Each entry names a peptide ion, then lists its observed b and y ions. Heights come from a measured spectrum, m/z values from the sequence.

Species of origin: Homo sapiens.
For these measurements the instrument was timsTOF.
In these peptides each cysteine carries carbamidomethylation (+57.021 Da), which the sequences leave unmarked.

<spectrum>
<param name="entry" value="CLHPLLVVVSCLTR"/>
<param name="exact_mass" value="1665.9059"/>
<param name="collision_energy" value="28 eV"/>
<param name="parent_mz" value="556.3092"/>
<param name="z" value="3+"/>
<MZ>276.167 411.181 466.773 549.281 621.318 636.313 734.402 735.382 833.470 834.450 932.539 933.519 1031.607</MZ>
<abundance>63.3 13.6 81.0 24.5 33.3 36.7 44.2 44.9 61.2 46.9 100.0 44.2 19.7</abundance>
<ion>"y2" "b3" "b8(2+)" "y4" "b5" "y5" "b6" "y6" "b7" "y7" "b8" "y8" "b9"</ion>
</spectrum>

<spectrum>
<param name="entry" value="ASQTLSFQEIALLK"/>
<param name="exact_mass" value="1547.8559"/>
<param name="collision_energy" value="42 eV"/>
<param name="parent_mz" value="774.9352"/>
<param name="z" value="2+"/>
<MZ>373.281 388.183 444.318 501.267 557.402 686.445 735.367 814.503 961.572 992.468 1048.604 1161.688 1262.735</MZ>
<abundance>18.0 28.6 9.0 24.1 32.7 32.0 22.9 21.4 29.7 24.1 100.0 13.2 27.8</abundance>
<ion>"y3" "b4" "y4" "b5" "y5" "y6" "b7" "y7" "y8" "b9" "y9" "y10" "y11"</ion>
</spectrum>

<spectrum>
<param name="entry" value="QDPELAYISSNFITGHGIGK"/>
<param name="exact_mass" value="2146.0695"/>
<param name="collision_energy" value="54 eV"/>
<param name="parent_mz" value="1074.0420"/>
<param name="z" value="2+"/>
<MZ>244.093 374.240 470.188 511.299 583.272 654.309 669.368 782.452 817.373 929.520 1043.563 1130.595 1217.627 1330.711 1493.775</MZ>
<abundance>25.6 30.8 80.3 75.2 41.9 81.2 67.5 30.8 47.0 43.6 45.3 17.1 100.0 37.6 34.2</abundance>
<ion>"b2" "y4" "b4" "y5" "b5" "b6" "y7" "y8" "b7" "y9" "y10" "y11" "y12" "y13" "y14"</ion>
</spectrum>

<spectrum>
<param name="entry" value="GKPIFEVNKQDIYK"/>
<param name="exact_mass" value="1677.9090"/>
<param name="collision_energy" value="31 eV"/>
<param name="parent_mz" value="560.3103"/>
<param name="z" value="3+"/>
<MZ>310.176 423.260 504.280 538.287 543.329 568.801 642.335 666.346 672.372 698.877 747.404 794.441 908.484 1007.552 1136.595 1283.663 1396.747</MZ>
<abundance>29.3 40.8 25.9 31.3 34.8 33.3 100.0 41.3 30.3 62.2 43.8 24.4 25.9 30.8 5.5 18.9 9.0</abundance>
<ion>"y2" "y3" "y8(2+)" "y4" "b5" "y9(2+)" "y10(2+)" "y5" "b6" "y11(2+)" "y12(2+)" "y6" "y7" "y8" "y9" "y10" "y11"</ion>
</spectrum>